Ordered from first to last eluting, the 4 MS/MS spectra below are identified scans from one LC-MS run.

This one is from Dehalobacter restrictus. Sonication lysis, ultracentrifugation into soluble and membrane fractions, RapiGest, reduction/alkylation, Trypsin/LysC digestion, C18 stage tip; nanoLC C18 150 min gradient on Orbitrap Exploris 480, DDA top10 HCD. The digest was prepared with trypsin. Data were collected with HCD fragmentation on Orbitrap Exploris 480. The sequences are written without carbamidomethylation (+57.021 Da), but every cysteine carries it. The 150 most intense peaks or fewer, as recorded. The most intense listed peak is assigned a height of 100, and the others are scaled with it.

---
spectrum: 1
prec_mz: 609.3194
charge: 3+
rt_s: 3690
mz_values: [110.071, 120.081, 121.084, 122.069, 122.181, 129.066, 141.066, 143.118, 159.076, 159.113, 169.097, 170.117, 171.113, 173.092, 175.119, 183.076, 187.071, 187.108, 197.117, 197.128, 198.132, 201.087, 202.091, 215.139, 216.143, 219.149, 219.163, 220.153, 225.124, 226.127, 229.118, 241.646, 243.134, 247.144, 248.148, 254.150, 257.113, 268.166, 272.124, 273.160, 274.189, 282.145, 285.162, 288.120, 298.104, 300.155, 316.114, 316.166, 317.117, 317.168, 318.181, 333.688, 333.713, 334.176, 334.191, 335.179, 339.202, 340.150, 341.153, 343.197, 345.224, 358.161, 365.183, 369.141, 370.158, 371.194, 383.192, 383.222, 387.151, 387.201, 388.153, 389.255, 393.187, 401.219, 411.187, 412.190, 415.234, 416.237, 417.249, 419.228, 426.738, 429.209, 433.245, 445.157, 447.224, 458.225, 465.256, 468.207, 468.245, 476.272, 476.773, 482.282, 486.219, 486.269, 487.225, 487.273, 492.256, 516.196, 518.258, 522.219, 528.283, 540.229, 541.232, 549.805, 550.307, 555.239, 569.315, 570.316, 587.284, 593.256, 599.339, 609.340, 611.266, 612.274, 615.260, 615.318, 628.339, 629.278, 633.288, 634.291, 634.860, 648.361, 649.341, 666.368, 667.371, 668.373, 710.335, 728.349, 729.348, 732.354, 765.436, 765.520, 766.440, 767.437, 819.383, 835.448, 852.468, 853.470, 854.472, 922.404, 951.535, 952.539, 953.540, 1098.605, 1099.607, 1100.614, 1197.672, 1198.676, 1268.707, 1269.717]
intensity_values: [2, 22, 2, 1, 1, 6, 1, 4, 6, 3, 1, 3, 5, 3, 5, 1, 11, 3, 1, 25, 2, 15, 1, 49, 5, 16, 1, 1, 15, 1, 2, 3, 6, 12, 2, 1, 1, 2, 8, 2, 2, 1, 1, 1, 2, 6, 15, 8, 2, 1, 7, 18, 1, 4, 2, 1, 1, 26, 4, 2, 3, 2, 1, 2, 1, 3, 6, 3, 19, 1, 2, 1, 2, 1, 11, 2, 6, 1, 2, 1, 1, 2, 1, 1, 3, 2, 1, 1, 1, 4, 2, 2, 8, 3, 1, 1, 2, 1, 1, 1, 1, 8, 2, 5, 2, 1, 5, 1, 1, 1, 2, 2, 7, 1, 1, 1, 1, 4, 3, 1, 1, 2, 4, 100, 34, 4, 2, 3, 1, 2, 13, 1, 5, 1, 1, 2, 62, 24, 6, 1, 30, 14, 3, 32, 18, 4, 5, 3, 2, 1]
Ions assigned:
175.119 → y1
274.189 → y2
345.224 → y3
482.282 → y4
241.646 → y4(2+)
569.315 → y5
285.162 → y5(2+)
666.368 → y6
333.688 → y6(2+)
765.436 → y7
383.222 → y7(2+)
852.468 → y8
426.738 → y8(2+)
951.535 → y9
476.272 → y9(2+)
1098.605 → y10
549.805 → y10(2+)
1197.672 → y11
599.339 → y11(2+)
1268.707 → y12
634.860 → y12(2+)
243.134 → b2
358.161 → b3
629.278 → b6
728.349 → b7
465.256 → y4-NH3
648.361 → y6-H2O
649.341 → y6-NH3
835.448 → y8-NH3
225.124 → b2-H2O
340.150 → b3-H2O
411.187 → b4-H2O
540.229 → b5-H2O
611.266 → b6-H2O
710.335 → b7-H2O
215.139 → a2
143.118 → int(AV-CO)
159.076 → int(DA-CO)
159.113 → int(VS-CO)
169.097 → int(VS-H2O)
171.113 → int(AV)
173.092 → int(AE-CO)
183.076 → int(AE-H2O)
187.071 → int(DA)
187.108 → int(VS)
197.128 → int(VP)
201.087 → int(AE)
219.149 → int(VF-CO)
229.118 → int(ID)
247.144 → int(VF)
272.124 → int(AEA)
298.104 → int(DAE-H2O)
300.155 → int(IDA)
316.114 → int(DAE)
316.166 → int(FVS-H2O)
318.181 → int(AVF)
334.176 → int(FVS)
371.194 → int(AEAV)
387.151 → int(DAEA)
393.187 → int(PSHA)
417.249 → int(AVFV)
433.245 → int(VFVS)
447.224 → int(EAVF)
492.256 → int(PSHAV)
110.071 → imm. H
120.081 → imm. F
121.084 → imm. F isotope
198.132 → int(VP) isotope
202.091 → int(AE) isotope
216.143 → a2 isotope
220.153 → int(VF-CO) isotope
226.127 → b2-H2O isotope
248.148 → int(VF) isotope
317.117 → int(DAE) isotope
317.168 → int(FVS-H2O) isotope
334.191 → y6(2+) isotope
335.179 → int(FVS) isotope
341.153 → b3-H2O isotope
388.153 → int(DAEA) isotope
412.190 → b4-H2O isotope
476.773 → y9(2+) isotope
541.232 → b5-H2O isotope
550.307 → y10(2+) isotope
570.316 → y5 isotope
612.274 → b6-H2O isotope
667.371 → y6 isotope
668.373 → y6 2nd isotope
729.348 → b7 isotope
766.440 → y7 isotope
767.437 → y7 2nd isotope
853.470 → y8 isotope
854.472 → y8 2nd isotope
952.539 → y9 isotope
953.540 → y9 2nd isotope
1099.607 → y10 isotope
1100.614 → y10 2nd isotope
1198.676 → y11 isotope
1269.717 → y12 isotope
Candidate peptides:
* EIDAEAVFVSVPSHAVR 99%

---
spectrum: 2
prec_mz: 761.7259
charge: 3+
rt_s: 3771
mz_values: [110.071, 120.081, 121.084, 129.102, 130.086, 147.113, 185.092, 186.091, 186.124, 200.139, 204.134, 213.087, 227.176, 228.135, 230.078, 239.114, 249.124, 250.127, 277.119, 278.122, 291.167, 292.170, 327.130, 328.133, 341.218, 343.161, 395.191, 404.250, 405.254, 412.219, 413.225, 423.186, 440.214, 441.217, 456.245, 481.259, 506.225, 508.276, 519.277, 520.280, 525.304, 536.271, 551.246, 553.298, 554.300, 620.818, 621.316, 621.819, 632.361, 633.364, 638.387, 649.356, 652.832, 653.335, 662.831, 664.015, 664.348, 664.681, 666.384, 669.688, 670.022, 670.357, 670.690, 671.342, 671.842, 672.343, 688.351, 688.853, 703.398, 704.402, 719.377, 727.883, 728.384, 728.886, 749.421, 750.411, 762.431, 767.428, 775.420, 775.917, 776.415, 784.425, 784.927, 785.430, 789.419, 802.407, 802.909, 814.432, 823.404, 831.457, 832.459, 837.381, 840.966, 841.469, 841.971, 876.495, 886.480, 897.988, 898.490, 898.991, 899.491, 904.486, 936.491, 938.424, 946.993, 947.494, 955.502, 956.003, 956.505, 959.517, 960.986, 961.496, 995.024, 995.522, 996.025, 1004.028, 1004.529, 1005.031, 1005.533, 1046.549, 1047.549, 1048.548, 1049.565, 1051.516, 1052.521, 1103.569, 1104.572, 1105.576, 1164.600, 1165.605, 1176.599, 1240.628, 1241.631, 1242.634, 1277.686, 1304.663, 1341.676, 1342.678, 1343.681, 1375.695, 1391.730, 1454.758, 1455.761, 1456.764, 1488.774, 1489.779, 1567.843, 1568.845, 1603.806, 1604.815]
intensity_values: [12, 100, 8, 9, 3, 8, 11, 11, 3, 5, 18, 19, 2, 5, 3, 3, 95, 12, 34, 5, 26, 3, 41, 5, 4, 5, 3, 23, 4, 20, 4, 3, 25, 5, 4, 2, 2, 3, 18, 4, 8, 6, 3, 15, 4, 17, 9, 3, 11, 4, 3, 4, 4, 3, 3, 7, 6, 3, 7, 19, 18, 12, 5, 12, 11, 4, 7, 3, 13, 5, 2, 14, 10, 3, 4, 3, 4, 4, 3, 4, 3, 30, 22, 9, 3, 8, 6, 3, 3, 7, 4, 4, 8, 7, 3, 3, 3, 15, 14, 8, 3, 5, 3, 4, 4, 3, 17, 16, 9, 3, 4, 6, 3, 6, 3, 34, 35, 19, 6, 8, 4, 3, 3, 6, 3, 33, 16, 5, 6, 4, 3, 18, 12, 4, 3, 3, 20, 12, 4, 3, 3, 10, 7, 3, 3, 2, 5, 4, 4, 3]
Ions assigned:
147.113 → y1
204.134 → y2
291.167 → y3
404.250 → y4
519.277 → y5
632.361 → y6
703.398 → y7
831.457 → y8
959.517 → y9
1046.549 → y10
1103.569 → y11
1240.628 → y12
620.818 → y12(2+)
1341.676 → y13
671.342 → y13(2+)
1454.758 → y14
727.883 → y14(2+)
1567.843 → y15
784.425 → y15(2+)
840.966 → y16(2+)
897.988 → y17(2+)
955.502 → y18(2+)
1004.028 → y19(2+)
669.688 → y19(3+)
277.119 → b2
662.831 → b12(2+)
129.102 → y1-H2O
130.086 → y1-NH3
186.124 → y2-H2O
814.432 → y8-NH3
719.377 → y14-NH3(2+)
775.420 → y15-H2O(2+)
775.917 → y15-NH3(2+)
946.993 → y18-NH3(2+)
995.024 → y19-H2O(2+)
995.522 → y19-NH3(2+)
249.124 → a2
185.092 → int(PD-CO)
200.139 → int(NI-CO)
213.087 → int(PD)
227.176 → int(IL)
228.135 → int(NI)
230.078 → int(DN)
239.114 → int(TH)
327.130 → int(PDN)
341.218 → int(NIL)
343.161 → int(DNI)
440.214 → int(PDNI)
456.245 → int(DNIL)
553.298 → int(PDNIL)
666.384 → int(PDNILL)
110.071 → imm. H
120.081 → imm. F
121.084 → imm. F isotope
250.127 → a2 isotope
278.122 → b2 isotope
292.170 → y3 isotope
328.133 → int(PDN) isotope
405.254 → y4 isotope
441.217 → int(PDNI) isotope
520.280 → y5 isotope
554.300 → int(PDNIL) isotope
621.316 → y12(2+) isotope
621.819 → y12(2+) 2nd isotope
633.364 → y6 isotope
670.022 → y19(3+) isotope
670.357 → y19(3+) 2nd isotope
670.690 → y19(3+) 3rd isotope
671.842 → y13(2+) isotope
672.343 → y13(2+) 2nd isotope
704.402 → y7 isotope
728.384 → y14(2+) isotope
728.886 → y14(2+) 2nd isotope
776.415 → y15-NH3(2+) isotope
784.927 → y15(2+) isotope
785.430 → y15(2+) 2nd isotope
832.459 → y8 isotope
841.469 → y16(2+) isotope
841.971 → y16(2+) 2nd isotope
898.490 → y17(2+) isotope
898.991 → y17(2+) 2nd isotope
899.491 → y17(2+) 3rd isotope
947.494 → y18-NH3(2+) isotope
956.003 → y18(2+) isotope
956.505 → y18(2+) 2nd isotope
996.025 → y19-NH3(2+) isotope
1004.529 → y19(2+) isotope
1005.031 → y19(2+) 2nd isotope
1005.533 → y19(2+) 3rd isotope
1047.549 → y10 isotope
1048.548 → y10 2nd isotope
1104.572 → y11 isotope
1105.576 → y11 2nd isotope
1241.631 → y12 isotope
1242.634 → y12 2nd isotope
1342.678 → y13 isotope
1343.681 → y13 2nd isotope
1455.761 → y14 isotope
1456.764 → y14 2nd isotope
1568.845 → y15 isotope
Candidate peptides:
* FEPDNILLTHGSQQALDLSGK 99%

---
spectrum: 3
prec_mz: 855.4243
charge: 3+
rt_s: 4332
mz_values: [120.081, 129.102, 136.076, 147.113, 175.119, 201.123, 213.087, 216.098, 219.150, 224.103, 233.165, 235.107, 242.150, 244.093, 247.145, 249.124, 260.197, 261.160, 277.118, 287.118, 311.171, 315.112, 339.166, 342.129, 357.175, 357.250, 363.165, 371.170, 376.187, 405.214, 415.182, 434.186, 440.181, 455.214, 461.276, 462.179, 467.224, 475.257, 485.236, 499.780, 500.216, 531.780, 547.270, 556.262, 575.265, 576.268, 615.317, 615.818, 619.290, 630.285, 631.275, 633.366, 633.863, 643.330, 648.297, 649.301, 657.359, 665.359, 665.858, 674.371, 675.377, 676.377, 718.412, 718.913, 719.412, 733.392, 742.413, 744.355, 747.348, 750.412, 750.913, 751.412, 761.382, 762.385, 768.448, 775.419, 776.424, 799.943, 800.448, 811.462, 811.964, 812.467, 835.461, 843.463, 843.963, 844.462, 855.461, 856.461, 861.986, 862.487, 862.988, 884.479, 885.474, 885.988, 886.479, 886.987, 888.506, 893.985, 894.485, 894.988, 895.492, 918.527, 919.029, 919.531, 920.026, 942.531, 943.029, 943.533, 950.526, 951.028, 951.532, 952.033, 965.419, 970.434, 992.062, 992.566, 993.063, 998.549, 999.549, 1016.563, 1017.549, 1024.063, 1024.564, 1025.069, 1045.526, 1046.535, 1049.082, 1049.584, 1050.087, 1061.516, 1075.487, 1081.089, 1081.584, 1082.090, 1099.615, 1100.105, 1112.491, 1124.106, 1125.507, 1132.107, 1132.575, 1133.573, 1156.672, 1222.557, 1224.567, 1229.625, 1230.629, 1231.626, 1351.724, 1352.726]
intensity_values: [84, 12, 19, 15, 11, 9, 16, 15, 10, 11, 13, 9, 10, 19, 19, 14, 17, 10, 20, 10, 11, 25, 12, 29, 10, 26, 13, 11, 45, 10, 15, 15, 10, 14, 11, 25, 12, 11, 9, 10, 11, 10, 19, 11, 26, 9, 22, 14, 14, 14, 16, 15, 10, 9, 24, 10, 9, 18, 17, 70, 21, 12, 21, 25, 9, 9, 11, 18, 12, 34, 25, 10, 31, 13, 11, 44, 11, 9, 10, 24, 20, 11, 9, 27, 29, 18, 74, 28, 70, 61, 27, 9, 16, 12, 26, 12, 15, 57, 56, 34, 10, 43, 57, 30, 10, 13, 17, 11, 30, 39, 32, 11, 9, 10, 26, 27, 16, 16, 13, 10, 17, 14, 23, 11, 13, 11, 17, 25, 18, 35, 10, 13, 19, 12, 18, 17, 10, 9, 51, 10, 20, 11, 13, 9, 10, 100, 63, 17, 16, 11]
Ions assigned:
147.113 → y1
260.197 → y2
674.371 → y6
775.419 → y7
888.506 → y8
1017.549 → y9
1132.575 → y10
1229.625 → y11
615.317 → y11(2+)
244.093 → b2
357.175 → b3
485.236 → b4
648.297 → b5
761.382 → b6
1075.487 → b9
1222.557 → b10
129.102 → y1-H2O
339.166 → b3-H2O
467.224 → b4-H2O
630.285 → b5-H2O
631.275 → b5-NH3
744.355 → b6-NH3
216.098 → a2
733.392 → a6
315.112 → int(PGC)
342.129 → int(PDE)
405.214 → int(IQY)
415.182 → int(PTTD)
455.214 → int(LPDE)
462.179 → int(PGCF)
556.262 → int(PDEIT)
575.265 → int(PGCFL)
120.081 → imm. F
136.076 → imm. Y
576.268 → int(PGCFL) isotope
615.818 → y11(2+) isotope
649.301 → b5 isotope
675.377 → y6 isotope
676.377 → y6 2nd isotope
762.385 → b6 isotope
776.424 → y7 isotope
1133.573 → y10 isotope
1230.629 → y11 isotope
1231.626 → y11 2nd isotope
Candidate peptides:
* ENIQYLPGCFLPDEITPTTDLK 99%

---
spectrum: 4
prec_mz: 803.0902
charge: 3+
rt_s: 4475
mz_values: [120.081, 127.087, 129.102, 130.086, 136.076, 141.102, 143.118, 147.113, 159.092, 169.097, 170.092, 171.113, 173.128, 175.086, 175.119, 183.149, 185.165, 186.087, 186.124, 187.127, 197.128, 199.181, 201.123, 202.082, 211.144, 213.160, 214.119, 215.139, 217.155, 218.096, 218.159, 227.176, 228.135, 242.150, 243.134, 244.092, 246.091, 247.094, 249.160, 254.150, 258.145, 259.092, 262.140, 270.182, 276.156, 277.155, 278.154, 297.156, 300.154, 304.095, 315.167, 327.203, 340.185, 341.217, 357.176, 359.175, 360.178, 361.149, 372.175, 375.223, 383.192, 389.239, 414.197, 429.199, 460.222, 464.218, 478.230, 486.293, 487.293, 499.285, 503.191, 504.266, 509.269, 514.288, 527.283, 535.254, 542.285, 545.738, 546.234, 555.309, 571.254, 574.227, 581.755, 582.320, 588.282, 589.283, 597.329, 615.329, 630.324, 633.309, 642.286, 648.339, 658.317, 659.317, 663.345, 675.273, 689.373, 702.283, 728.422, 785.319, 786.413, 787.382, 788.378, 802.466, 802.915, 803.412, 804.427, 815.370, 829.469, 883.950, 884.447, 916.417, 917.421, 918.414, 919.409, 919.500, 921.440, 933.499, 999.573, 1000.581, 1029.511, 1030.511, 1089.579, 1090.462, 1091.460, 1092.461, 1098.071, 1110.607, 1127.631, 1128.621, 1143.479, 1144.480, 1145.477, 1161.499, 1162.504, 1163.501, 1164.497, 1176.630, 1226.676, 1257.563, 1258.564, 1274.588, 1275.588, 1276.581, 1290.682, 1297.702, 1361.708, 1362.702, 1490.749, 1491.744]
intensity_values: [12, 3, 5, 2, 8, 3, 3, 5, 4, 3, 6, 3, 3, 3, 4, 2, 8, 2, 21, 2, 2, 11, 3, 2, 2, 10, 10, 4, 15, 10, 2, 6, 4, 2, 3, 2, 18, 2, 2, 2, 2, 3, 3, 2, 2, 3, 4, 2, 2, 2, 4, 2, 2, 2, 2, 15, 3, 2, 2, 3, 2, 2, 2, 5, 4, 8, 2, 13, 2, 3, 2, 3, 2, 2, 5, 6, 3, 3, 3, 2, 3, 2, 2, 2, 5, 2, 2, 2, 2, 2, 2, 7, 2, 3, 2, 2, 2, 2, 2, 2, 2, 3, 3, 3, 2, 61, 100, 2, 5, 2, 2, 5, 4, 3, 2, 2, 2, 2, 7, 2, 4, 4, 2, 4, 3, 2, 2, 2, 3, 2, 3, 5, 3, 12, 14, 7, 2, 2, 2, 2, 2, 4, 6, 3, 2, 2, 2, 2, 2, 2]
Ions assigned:
175.119 → y1
919.500 → y7
1290.682 → y10
1361.708 → y11
1490.749 → y12
883.950 → y14(2+)
214.119 → b2
327.203 → b3
1226.676 → y10-CH4SO
1297.702 → y11-CH4SO
786.413 → b7-H2O
186.124 → a2
136.076 → imm. Y
187.127 → a2 isotope
884.447 → y14(2+) isotope
1362.702 → y11 isotope
1491.744 → y12 isotope
Candidate peptides:
* NVINSLYLEAEELEM[+15.9949]LNLKR 90%